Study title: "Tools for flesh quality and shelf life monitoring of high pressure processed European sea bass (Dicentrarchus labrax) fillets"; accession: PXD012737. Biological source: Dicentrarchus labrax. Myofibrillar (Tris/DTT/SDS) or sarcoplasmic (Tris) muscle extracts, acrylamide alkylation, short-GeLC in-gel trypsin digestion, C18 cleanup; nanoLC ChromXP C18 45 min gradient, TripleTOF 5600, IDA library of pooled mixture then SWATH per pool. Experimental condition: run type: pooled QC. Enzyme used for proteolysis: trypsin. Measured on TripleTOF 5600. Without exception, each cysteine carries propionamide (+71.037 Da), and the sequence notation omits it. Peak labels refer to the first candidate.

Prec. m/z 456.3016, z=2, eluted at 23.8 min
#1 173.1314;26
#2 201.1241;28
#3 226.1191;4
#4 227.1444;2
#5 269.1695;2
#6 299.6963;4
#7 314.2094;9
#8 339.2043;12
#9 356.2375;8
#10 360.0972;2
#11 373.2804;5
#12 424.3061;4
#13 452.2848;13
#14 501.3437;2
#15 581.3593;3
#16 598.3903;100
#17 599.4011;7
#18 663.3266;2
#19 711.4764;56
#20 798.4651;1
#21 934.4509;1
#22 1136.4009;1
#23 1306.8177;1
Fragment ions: 173.1314 [a2], 201.1241 [b2], 226.1191 [PQ internal], 299.6963 [y5^2+], 314.2094 [b3], 339.2043 [IPQ internal], 356.2375 [y6^2+], 373.2804 [y3], 452.2848 [IIPQ internal], 501.3437 [y4], 581.3593 [y5-17], 598.3903 [y5], 711.4764 [y6]
Possible peptides: {"SIIPQIIK": "secure, 98%"}
Elemental formula: C43H78N10O11
Mass error: +3.8 ppm
Intensity explained: 92%
Bond coverage: 4 of 7
Organism: Dicentrarchus labrax
Neutral mass: 910.589 Da
Stretches of unproven order: S1-I2, I6-K8